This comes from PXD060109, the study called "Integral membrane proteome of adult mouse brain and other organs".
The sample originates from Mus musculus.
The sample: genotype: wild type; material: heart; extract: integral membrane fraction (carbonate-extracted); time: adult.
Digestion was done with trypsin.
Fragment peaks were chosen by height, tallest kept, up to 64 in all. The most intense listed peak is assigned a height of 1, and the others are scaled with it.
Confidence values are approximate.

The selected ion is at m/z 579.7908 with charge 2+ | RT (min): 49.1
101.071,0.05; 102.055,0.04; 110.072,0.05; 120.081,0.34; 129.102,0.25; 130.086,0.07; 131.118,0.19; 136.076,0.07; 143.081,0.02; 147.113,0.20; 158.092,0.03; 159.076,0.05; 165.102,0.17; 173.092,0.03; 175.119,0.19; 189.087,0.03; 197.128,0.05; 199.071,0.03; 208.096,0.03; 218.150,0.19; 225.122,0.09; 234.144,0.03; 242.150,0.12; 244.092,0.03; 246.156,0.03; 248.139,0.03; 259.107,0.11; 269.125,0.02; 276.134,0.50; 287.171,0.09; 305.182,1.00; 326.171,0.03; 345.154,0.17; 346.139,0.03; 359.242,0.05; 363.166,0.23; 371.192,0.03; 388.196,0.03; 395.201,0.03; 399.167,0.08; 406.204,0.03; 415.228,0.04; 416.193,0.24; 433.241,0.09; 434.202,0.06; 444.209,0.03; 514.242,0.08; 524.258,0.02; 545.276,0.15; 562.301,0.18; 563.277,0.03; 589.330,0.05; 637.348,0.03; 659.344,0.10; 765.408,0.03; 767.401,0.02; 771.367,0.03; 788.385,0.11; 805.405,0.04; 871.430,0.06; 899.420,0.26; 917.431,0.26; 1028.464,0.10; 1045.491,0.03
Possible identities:
1. LQT[+27.9949]ENGELAR [90%]
Mods: formylation on T3; Calculated monoisotopic mass: 1157.5677 Da; Mass error: -0.5 ppm; Explained intensity: 23%; Cleavages seen: 7 of 9; Organism: Mus musculus
Labelled peaks:
899.420  y8-H2O
917.431  y8
175.119  y1
242.150  b2
788.385  y7
659.344  y6
1028.464  y9-NH3
225.122  b2-NH3
514.242  y9-H2O++
101.071  imm. Q
359.242  y3
102.055  imm. E
246.156  y2
158.092  y1-NH3
371.192  b3
1045.491  y9
771.367  y7-NH3